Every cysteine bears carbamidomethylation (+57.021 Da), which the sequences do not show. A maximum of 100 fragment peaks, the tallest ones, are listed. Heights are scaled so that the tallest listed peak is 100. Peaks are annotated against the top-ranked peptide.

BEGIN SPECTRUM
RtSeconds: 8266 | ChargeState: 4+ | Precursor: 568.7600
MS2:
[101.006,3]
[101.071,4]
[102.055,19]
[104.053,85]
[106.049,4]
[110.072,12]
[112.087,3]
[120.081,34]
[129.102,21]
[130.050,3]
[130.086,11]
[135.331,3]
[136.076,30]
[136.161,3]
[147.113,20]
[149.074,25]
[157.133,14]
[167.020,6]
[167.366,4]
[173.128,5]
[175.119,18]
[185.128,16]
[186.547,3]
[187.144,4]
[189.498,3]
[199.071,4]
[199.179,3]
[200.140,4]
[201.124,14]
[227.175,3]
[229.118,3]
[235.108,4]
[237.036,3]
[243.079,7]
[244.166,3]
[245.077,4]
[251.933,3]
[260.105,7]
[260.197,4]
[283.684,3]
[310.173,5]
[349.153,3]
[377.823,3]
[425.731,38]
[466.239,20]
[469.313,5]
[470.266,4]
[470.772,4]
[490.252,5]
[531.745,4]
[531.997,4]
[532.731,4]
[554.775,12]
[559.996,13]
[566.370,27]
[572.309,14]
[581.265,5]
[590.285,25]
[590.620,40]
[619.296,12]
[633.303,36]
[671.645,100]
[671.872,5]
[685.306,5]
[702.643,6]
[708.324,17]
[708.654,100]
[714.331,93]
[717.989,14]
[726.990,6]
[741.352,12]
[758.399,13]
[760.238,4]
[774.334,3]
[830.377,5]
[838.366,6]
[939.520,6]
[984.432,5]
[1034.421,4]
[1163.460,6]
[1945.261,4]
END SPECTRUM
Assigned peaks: 175.12 y1 +R | 466.24 y3 +YQ | 581.27 y4 +D | 425.73 y6^2 +LR | 490.25 y7^2 +E | 554.78 y8^2 +E | 619.30 y9^2 +E | 741.35 y11^2 +LM | 590.29 y13^3 +MR | 633.30 y14^3 +E | 671.65 y15^3 +D | 714.33 y16^3 +Q | 260.11 b2 +MQ | 243.08 b2-NH3 | 245.08 internal DE | 101.07 immonium Q | 102.06 immonium E | 104.05 immonium M | 112.09 immonium R-NH3 | 136.08 immonium Y | 590.62 y13^3 13C
Top hit: MQDEMRLMEEELRDYQR, probability 0.99
PTMs: none
Formula: C92H150N28O33S3
Precursor error: +1.2 ppm
Taxon: Homo sapiens
Observed mass: 2271.011 Da

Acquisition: Sample from Homo sapiens. Recorded for this sample: method: Q Exactive, LC-MS/MS. Peptides were produced with trypsin as the protease. Peptides were fragmented with HCD.